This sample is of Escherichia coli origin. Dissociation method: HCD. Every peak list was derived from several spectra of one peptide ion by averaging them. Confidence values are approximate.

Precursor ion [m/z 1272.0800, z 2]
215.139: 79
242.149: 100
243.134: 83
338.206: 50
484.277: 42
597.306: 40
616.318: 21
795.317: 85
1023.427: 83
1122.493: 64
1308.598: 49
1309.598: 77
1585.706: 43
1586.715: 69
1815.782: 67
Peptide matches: {"EILQMLN[+0.9840]DGGYSVVDLSDDEMAK": "90%"}
Modified residues: deamidation on N7 | Molecular formula: C107H171N25O42S2 | Calculated mass: 2542.1455 Da | Share of listed intensity explained: 91% | Backbone bonds with an ion: 7 of 22 | Protein match: L-threonine dehydratase biosynthetic IlvA (ilvA, P04968) | Residues: 394-416 | Organism: Escherichia coli | Order not shown by the fragments: E1-I2, L3-Q4, M5-D8, G9-Y11, S12-V13, D15-L16, S17-K23
Explained peaks:
| m/z | ion |
|---|---|
| 242.149 | int LQ |
| 795.317 | y7 |
| 243.134 | b2 |
| 1023.427 | y9 |
| 215.139 | a2 |
| 1309.598 | y12 M+1 |
| 1586.715 | y15 M+1 |
| 1122.493 | y10 |
| 338.206 | b3-H2O |
| 1308.598 | y12 |
| 1585.706 | y15 |
| 484.277 | b4 |
| 597.306 | b5-H2O |